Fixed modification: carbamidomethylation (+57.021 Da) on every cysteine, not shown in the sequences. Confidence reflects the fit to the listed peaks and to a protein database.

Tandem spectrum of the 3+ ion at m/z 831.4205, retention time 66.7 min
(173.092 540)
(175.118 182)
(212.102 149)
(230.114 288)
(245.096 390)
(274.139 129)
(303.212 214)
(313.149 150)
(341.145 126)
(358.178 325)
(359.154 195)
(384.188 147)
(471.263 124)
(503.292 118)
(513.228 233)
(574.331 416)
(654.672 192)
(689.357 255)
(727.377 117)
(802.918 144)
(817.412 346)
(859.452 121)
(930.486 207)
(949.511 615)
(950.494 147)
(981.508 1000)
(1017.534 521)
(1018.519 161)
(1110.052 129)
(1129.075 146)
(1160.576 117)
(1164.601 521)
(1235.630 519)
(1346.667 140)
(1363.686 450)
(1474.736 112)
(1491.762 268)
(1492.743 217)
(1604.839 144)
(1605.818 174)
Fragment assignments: 175.118 is y1 +R; 303.212 is y2 +K; 503.292 is y4 +AE; 574.331 is y5 +A; 689.357 is y6 +D; 817.412 is y7 +Q; 930.486 is y8 +L; 1017.534 is y9 +S; 1164.601 is y10 +F; 1235.630 is y11 +A; 1363.686 is y12 +Q; 1491.762 is y13 +Q; 1604.839 is y14 +L; 802.918 is y14^2; 859.452 is y15^2 +I; 981.508 is y17^2 +PM[+15.9949]; 1110.052 is y20^2 +GAE; 1160.576 is y21^2 +T; 173.092 is b2 +TA; 274.139 is b3 +T; 1346.667 is y12-NH3; 1474.736 is y13-NH3; 949.511 is y17-CH4SO^2; 313.149 is b4-H2O; 384.188 is b5-H2O; 513.228 is b6-H2O; 212.102 is int(ATG-H2O); 230.114 is int(ATG); 245.096 is int(PM[+15.9949]); 358.178 is int(PM[+15.9949]I); 359.154 is int(TGAE); 471.263 is int(PM[+15.9949]IL); 727.377 is int(PM[+15.9949]ILQQ)
Best match: TATGAEPM[+15.9949]ILQQAFSLQDAAEKR (confidence 99%)
Modified residues: oxidation on M8 | Explained intensity: 89% | Bond coverage: 17 of 22 | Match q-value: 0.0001 | From protein: Eisosome protein 1 (ASPBRDRAFT_45014, A0A1L9UGF9) | Position in protein: 262-284 | Residues the ladder does not order: T1-A2, G4-E6, P7-M8, A20-E21

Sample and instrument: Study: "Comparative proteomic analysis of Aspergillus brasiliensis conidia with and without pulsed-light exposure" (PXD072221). organism=Aspergillus brasiliensis CBS 101740. Shotgun proteomics compared Aspergillus brasiliensis conidia exposed to a high-fluence pulsed-light treatment (xenon lamp) with untreated conidia, to assess molecular alterations such as oxidative damage. Four biological replicates per condition, label-free. Sample conditions: strain: CBS 101740; material: conidia; treatment: untreated control; dose: 0 J/cm2. Peptides were generated by digestion with trypsin. Tandem mass spectra were obtained on Q Exactive HF.